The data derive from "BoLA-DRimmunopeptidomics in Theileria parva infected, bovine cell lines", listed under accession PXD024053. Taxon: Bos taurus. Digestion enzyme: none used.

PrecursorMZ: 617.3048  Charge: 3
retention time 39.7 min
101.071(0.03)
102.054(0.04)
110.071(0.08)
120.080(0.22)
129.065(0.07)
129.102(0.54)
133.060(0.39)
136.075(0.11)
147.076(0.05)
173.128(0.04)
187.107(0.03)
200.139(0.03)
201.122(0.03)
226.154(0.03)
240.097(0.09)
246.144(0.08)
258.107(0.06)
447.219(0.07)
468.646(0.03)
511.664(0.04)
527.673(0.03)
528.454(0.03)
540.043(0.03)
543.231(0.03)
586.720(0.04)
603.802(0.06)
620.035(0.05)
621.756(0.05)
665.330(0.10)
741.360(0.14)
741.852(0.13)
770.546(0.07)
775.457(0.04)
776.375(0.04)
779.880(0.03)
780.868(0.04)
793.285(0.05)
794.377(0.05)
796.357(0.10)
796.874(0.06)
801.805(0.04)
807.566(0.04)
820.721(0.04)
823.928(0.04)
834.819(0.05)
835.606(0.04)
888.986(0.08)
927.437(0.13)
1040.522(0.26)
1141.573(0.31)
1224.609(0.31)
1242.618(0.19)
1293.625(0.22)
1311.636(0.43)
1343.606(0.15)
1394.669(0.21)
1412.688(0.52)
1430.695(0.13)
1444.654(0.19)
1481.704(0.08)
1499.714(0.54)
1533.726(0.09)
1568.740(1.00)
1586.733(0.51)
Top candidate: DVGHYRAQITTSTSSLN (0.99)
Modified residues: none; Theoretical neutral mass: 1848.8966 Da; Source protein: SLAM family member 6 (SLAMF6, F1MLN1); Residues: 120-136; Residues whose order the peaks leave open: D1-Q8
Peak labels:
  101.071 imm(Q)
  110.071 imm(H)
  133.060 y1
  136.075 imm(Y)
  173.128 int. SL-CO
  187.107 a2
  201.122 int. SL
  246.144 y2
  665.330 b12++
  794.377 b15-NH3++
  927.437 b8
  1040.522 b9
  1141.573 b10
  1224.609 b11-H2O
  1242.618 b11
  1311.636 b12-H2O
  1412.688 b13-H2O
  1430.695 b13
  1499.714 b14-H2O